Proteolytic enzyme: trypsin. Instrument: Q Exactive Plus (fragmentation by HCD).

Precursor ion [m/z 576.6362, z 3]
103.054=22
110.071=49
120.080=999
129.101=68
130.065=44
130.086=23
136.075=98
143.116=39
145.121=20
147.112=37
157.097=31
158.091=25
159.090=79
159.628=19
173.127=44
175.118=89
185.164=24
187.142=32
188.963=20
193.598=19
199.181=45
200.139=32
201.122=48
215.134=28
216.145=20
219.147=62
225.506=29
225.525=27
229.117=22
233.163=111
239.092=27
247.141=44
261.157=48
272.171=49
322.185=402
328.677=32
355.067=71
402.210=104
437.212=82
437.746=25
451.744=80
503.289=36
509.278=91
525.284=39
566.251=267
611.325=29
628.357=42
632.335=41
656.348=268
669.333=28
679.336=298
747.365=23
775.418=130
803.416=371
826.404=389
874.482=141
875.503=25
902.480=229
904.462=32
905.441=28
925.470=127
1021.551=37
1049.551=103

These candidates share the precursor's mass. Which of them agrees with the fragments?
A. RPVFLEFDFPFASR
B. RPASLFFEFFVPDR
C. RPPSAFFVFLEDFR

The answer is C.

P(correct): 99%
Peak labels: y1 175.118 | y2 322.185 | y3 437.212 | y4 566.251 | y5 679.336 | y6 826.404 | y7 925.470 | b5 509.278 | b6 656.348 | b6^2 328.677 | b7 803.416 | b7^2 402.210 | b8 902.480 | b8^2 451.744 | b9 1049.551 | b9^2 525.284 | y1-NH3 158.091 | a7 775.418 | a8 874.482 | a9 1021.551 | int FV-CO 219.147 | int FL-CO 233.163 | int FV 247.141 | int FL 261.157 | imm. F 120.080